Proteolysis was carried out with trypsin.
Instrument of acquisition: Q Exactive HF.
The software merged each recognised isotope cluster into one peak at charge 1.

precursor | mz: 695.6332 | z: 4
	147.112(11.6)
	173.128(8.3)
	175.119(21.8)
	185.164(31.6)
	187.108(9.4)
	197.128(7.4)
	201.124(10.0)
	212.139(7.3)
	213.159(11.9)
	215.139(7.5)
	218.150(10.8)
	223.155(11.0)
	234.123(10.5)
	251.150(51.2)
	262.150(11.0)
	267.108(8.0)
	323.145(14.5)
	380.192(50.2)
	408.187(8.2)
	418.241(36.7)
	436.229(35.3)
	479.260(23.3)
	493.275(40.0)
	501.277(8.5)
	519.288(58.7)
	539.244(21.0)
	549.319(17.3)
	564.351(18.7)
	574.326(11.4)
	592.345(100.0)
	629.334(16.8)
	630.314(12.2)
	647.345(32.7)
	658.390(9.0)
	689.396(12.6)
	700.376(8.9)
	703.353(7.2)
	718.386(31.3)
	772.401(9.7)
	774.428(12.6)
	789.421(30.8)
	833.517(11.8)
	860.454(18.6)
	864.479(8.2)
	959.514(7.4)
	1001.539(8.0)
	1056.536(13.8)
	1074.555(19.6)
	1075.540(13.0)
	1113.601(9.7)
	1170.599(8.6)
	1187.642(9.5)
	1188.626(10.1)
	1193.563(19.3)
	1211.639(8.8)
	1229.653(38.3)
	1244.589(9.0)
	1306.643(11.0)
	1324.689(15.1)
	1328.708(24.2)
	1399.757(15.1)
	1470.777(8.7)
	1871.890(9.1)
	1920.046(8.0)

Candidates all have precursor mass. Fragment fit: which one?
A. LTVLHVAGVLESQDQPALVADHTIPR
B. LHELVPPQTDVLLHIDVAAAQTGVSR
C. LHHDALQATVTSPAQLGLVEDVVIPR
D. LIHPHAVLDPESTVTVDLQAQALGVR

Option: B; peptide: LHELVPPQTDVLLHIDVAAAQTGVSR. Matched fragment ions of the b and y series: 3 for A, 19 for B, 2 for C and 1 for D.

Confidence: 0.99
Assigned peaks:
175.119,y1+
185.164,internal-LV-CO
187.108,internal-VS
197.128,internal-VP
213.159,internal-LV
223.155,a2+
251.150,b2+
262.150,y2+
267.108,internal-HE
380.192,b3+
418.241,y4+
479.260,internal-HELV
493.275,b4+
501.277,y5-H2O+
519.288,y5+
539.244,internal-PPQTD
564.351,a5+
574.326,b5-H2O+
592.345,b5+
629.334,y6-H2O+
630.314,y6-NH3+
647.345,y6+
689.396,b6+
700.376,y7-H2O+
718.386,y7+
772.401,y8-NH3+
789.421,y8+
860.454,y9+
959.514,y10+
1056.536,y11-H2O+
1074.555,y11+
1170.599,y12-NH3+
1187.642,y12+
1211.639,b11-H2O+
1229.653,b11+
1324.689,y13+
1920.046,b17+